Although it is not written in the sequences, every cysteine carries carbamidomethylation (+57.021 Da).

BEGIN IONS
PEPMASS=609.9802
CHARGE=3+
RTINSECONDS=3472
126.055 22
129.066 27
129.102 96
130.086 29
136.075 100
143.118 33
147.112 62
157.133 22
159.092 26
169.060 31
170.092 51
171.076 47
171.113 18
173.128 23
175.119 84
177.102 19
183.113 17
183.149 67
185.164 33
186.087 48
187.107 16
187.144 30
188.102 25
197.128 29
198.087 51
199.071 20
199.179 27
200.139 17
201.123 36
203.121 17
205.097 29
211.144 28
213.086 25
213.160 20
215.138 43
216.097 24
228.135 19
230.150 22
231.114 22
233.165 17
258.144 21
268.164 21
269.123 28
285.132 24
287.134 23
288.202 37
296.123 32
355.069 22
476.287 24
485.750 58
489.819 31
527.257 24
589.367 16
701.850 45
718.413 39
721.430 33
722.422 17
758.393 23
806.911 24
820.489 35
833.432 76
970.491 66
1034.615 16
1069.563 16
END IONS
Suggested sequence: QSPLGFEVHDEITVTR - high, 99%
Monoisotopic mass: 1826.9163 Da; Error: +1.4 ppm; Matched intensity: 30%; Bond coverage: 10 of 15; Organism: Homo sapiens; Residues whose order the peaks leave open: Q1-S2, G5-E7, T13-T15
Peak annotations:
175.119	y1
476.287	y4
589.367	y5
718.413	y6
833.432	y7
970.491	y8
485.750	y8²⁺
1069.563	y9
701.850	y12²⁺
758.393	y13²⁺
806.911	y14²⁺
216.097	b2
198.087	b2-H2O
199.071	b2-NH3
296.123	b3-NH3
188.102	a2
268.164	int. PLG

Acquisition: Sample from Homo sapiens. Sample conditions: strain: UM-UC-3; material: cultured cells; genotype: HDAC5 overexpression (lentiviral); health: urothelial carcinoma; medium: DMEM GlutaMAX with 10% fetal calf serum. The proteins were cleaved with trypsin. MS/MS on Q Exactive, fragmentation by HCD.